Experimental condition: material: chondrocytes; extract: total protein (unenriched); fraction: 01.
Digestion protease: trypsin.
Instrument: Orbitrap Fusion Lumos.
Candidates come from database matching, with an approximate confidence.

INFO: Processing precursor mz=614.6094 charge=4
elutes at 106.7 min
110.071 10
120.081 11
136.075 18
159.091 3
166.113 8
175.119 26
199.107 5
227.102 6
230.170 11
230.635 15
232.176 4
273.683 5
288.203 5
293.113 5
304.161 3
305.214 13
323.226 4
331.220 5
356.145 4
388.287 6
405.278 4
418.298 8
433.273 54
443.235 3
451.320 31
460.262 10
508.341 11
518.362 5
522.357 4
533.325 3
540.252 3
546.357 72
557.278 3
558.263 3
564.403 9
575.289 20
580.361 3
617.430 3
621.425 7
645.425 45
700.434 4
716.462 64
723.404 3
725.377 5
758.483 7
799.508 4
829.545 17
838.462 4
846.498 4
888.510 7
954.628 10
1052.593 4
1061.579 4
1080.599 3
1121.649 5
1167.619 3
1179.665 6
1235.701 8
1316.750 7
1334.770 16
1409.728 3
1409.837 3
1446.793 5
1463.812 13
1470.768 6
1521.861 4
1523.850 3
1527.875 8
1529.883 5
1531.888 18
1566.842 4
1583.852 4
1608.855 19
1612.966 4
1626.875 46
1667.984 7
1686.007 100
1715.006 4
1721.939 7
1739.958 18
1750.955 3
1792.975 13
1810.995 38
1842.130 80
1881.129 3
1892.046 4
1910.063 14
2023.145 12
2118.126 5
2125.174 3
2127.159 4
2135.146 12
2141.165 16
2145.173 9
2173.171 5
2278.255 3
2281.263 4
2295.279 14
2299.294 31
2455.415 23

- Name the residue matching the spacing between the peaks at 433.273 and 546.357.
  The observed gap, 113.084, agrees with the residue mass of leucine or isoleucine (L/I), 113.084.

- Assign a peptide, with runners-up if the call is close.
  1. (+304.21)-QLVAIYEVLK(+304.21)DDERR	99%

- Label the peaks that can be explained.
  136.075 (immonium Y), 166.113 (y2²⁺), 175.119 (y1), 230.635 (y3²⁺), 293.113 (internal-YE), 305.214 (intact tag), 331.220 (y2), 405.278 (a1), 433.273 (b1), 443.235 (y3-NH3), 460.262 (y3), 518.362 (a2), 546.357 (b2), 557.278 (y4-H2O), 558.263 (y4-NH3), 575.289 (y4), 617.430 (a3), 645.425 (b3), 716.462 (b4), 723.404 (y9-H2O²⁺), 829.545 (b5), 1121.649 (b7), 1235.701 (y7), 1316.750 (y8-H2O), 1334.770 (y8), 1446.793 (y9-NH3), 1463.812 (y9), 1608.855 (y10-H2O), 1626.875 (y10), 1721.939 (y11-H2O), 1739.958 (y11), 1792.975 (y12-H2O), 1810.995 (y12), 1881.129 (b11), 1892.046 (y13-H2O), 1910.063 (y13), 2023.145 (y14), 2455.415 (prec)

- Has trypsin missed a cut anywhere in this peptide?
  2 found, after K10 and R14.

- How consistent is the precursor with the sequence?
  Theory gives m/z 614.6096; the error is then -0.3 ppm.

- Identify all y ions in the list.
  y1, y2, y3, y4, y7, y8, y9, y10, y11, y12, y13 and y14.